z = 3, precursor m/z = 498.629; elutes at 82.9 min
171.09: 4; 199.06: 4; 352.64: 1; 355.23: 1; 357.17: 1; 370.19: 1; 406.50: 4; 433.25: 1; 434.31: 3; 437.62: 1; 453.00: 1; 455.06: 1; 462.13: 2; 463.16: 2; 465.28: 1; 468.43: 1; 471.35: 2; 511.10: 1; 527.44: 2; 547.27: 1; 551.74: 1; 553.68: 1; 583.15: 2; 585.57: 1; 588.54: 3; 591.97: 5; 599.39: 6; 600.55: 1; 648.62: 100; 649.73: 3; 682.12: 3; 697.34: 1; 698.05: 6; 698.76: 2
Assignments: y5 = 599.39 | y8²⁺ +KYY = 527.44 | y9²⁺ +E = 591.97 | y10²⁺ +I = 648.62 | y11²⁺ +V = 698.05 | b2 +VV = 199.06 | b11²⁺ = 682.12 | a2 = 171.09 | y5 13C = 600.55
Putative peptide: VVIEKYYPRLTL
Match confidence: 0.99
PTMs: none; Elemental formula: C72H116N16O18; Matched intensity: 75%; Bond coverage: 6 of 11; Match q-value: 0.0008; Precursor neutral mass: 1492.865 Da; Specificity: one end was not made by the enzyme

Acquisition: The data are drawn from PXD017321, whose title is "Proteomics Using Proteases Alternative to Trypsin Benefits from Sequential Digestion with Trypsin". The origin of the sample is Schizosaccharomyces pombe OY26. The sample: strain: oy26; material: whole cell lysate; extract: in-gel digest with AspN. Proteolysis was carried out with Asp-N. Run on LTQ Orbitrap Elite, fragmented with CID. The fragment scans are low resolution (about ±0.5 m/z).